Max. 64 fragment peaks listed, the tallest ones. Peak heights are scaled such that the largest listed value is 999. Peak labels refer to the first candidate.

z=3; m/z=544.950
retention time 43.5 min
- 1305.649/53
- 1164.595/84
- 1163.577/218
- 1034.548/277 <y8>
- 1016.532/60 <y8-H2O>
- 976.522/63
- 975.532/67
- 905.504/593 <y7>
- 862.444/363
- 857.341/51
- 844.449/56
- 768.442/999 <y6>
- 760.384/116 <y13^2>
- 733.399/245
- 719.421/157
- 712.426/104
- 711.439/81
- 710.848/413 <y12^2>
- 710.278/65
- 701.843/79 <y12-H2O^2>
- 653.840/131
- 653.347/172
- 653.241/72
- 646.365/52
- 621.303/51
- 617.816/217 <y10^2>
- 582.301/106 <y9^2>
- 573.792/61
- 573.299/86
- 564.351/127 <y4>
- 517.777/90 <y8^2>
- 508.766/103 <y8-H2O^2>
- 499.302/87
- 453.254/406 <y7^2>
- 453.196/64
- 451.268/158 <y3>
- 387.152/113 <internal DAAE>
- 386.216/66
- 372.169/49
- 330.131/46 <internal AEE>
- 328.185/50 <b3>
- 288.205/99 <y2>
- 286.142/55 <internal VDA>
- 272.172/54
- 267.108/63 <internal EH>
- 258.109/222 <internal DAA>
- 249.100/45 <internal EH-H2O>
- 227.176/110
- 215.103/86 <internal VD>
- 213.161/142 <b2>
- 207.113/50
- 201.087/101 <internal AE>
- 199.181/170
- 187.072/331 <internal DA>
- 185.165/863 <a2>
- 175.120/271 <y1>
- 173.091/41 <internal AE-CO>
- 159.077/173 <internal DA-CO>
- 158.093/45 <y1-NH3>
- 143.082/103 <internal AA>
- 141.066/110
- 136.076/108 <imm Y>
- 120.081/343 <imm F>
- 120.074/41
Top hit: LVDAAEEHGFIYIR, probability 99%
PTMs: none
Formula: C75H113N19O22
Theoretical neutral mass: 1631.8308 Da
Intensity explained: 70%
Backbone bonds with an ion: 12 of 13
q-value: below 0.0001
Protein match: Fe2OG dioxygenase domain-containing protein (FUG_LOCUS244972, A0A2H3FV83)
Residues: 44-57
Taxon: Gibberella zeae
Order not fixed by the main ion series: G9-F10

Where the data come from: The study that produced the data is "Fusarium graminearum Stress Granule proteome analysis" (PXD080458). The specimen is from Fusarium graminearum. Sample conditions: extract: stress granule-enriched fraction. The peptides come from proteins digested with trypsin. Spectrometer: Q Exactive.